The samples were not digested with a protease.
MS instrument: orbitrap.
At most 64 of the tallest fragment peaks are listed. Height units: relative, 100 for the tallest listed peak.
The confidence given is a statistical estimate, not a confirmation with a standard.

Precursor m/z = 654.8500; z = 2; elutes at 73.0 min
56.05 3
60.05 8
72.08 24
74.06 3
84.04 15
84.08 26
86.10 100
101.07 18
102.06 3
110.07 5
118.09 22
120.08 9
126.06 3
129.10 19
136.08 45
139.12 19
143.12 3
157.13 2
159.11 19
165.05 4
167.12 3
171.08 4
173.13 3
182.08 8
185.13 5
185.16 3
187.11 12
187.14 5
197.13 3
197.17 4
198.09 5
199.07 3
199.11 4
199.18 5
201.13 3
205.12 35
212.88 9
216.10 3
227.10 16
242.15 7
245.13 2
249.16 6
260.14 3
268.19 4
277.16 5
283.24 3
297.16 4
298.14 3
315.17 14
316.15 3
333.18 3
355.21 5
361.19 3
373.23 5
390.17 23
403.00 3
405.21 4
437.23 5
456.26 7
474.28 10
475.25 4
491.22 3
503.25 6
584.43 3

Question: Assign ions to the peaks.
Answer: 86.10 (L/I immonium); 136.08 (Y immonium); 205.12 (y2); 84.08 (K-NH3 immonium); 72.08 (V immonium); 390.17 (PEY internal); 118.09 (y1); 101.07 (Q immonium); 227.10 (PE internal); 84.04 (E-H2O immonium); 315.17 (y3-H2O); 187.11 (y2-H2O); 474.28 (b4); 60.05 (S immonium); 456.26 (b4-H2O); 242.15 (LQ internal); 249.16 (YL-CO internal); 503.25 (PEYL internal); 198.09 (QS-H2O internal); 355.21 (b3-H2O); 277.16 (YL internal); 373.23 (b3); 405.21 (YLQ internal); 199.11 (TP internal); 316.15 (y3-NH3); 102.06 (E immonium); 260.14 (b2); 333.18 (y3); 74.06 (T immonium); 491.22 (TPEY internal); 216.10 (QS internal); 245.13 (MI internal)

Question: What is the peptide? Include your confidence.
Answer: {"KMITPEYLQSV": "secure, 99%"}

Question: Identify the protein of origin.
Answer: LisH domain-containing protein ARMC9 (ARMC9, Q7Z3E5), residues 259 to 269.

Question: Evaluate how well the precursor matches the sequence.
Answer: With a calculated m/z of 654.8470, the error comes to +4.5 ppm.